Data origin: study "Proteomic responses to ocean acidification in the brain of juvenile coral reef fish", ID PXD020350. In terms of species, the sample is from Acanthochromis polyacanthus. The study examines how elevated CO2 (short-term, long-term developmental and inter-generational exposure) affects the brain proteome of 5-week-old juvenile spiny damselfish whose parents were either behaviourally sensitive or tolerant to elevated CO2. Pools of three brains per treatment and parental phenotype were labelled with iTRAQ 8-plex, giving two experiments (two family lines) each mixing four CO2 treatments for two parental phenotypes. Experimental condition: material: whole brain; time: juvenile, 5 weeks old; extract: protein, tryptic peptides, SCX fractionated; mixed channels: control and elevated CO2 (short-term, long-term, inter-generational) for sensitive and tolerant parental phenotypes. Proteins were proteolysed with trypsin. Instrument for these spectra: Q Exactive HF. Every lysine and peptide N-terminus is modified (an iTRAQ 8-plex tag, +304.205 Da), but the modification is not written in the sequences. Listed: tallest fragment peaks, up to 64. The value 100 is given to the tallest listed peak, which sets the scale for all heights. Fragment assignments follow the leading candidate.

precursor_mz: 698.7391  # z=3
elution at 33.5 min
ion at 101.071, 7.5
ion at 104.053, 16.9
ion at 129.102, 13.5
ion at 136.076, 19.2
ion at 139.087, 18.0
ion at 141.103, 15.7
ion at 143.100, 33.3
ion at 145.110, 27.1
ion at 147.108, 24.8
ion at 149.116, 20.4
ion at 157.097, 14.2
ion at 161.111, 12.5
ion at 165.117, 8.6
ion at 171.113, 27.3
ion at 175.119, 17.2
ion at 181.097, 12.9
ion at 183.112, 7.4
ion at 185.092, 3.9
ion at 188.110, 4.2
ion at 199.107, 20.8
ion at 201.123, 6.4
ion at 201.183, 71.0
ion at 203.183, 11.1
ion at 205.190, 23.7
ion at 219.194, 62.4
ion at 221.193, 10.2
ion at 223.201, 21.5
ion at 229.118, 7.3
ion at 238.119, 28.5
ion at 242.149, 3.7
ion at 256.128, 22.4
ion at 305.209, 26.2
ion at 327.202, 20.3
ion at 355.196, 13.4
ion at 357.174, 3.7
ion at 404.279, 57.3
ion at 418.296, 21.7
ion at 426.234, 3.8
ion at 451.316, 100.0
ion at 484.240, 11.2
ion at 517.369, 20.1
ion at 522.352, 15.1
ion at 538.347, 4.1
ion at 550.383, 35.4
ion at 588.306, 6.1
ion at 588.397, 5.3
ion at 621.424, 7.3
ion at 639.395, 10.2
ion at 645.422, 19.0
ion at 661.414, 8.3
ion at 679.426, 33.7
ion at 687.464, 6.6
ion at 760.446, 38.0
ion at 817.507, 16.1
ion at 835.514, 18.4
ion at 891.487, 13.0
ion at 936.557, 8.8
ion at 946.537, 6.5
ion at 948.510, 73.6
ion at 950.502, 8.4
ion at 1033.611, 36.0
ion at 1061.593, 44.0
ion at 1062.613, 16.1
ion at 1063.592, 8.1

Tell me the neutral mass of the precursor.
2093.195 Da, calculated as (m/z − 1.00728) × 3.

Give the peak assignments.
451.316 is y1; 550.383 is y2; 679.426 is y3; 835.514 is y5; 936.557 is y6; 1033.611 is y7; 404.279 is b1; 645.422 is b3; 760.446 is b4; 891.487 is b5; 948.510 is b6; 1061.593 is b7; 661.414 is y3-18; 817.507 is y5-18; 129.102 is GV-28 internal; 157.097 is GV internal; 171.113 is GL internal; 181.097 is PT-18 internal; 199.107 is PT internal; 201.123 is VE-28 internal; 229.118 is VE internal; 238.119 is PTG-18 internal; 242.149 is LQ internal; 256.128 is PTG internal; 355.196 is PTGV internal; 357.174 is LQD internal; 484.240 is PTGVE internal; 101.071 is Imm-Q; 104.053 is Imm-M; 305.209 is whole tag

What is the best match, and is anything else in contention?
  VLQDMGLPTGVEVK, probability 99%

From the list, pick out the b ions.
b1, b3, b4, b5, b6 and b7.

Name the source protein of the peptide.
Interleukin enhancer binding factor 3b (A0A3Q1EYB2), residues 558 to 571 (not unique: other genes encoding it, 3).

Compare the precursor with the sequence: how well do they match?
The expected m/z is 698.7411, making the error -2.9 ppm.